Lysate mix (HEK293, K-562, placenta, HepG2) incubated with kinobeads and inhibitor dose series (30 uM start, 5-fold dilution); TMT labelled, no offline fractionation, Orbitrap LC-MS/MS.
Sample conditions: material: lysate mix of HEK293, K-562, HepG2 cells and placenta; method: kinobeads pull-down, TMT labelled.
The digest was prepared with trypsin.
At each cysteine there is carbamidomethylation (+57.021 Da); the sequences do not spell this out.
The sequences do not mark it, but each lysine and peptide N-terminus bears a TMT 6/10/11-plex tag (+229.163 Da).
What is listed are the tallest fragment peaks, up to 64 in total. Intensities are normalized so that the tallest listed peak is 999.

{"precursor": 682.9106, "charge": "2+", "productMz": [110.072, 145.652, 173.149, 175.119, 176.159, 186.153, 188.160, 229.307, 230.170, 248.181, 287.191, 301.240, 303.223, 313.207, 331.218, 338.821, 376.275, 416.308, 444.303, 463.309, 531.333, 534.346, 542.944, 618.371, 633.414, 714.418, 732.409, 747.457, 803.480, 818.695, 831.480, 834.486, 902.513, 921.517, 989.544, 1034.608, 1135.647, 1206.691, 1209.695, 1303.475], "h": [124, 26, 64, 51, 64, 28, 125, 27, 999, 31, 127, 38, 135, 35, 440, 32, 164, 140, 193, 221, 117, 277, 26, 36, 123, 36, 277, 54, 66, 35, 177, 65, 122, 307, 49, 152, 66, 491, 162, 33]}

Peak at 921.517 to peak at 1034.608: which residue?
The interval measures 113.091 and matches leucine or isoleucine (L/I), residue mass 113.084.

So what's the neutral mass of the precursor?
1363.807 Da; that is (m/z − 1.00728) times 2.

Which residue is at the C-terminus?
K (lysine).

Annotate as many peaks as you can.
230.170 = intact tag, 303.223 = a1, 331.218 = b1, 376.275 = y1, 416.308 = a2, 444.303 = b2, 463.309 = y2, 531.333 = b3, 534.346 = y3, 618.371 = b4, 633.414 = y4, 732.409 = b5, 747.457 = y5, 803.480 = a6, 831.480 = b6, 834.486 = y6, 902.513 = b7, 921.517 = y7, 989.544 = b8, 1034.608 = y8

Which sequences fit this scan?
TISSNVASK (confidence 0.99)

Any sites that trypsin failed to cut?
No site was missed.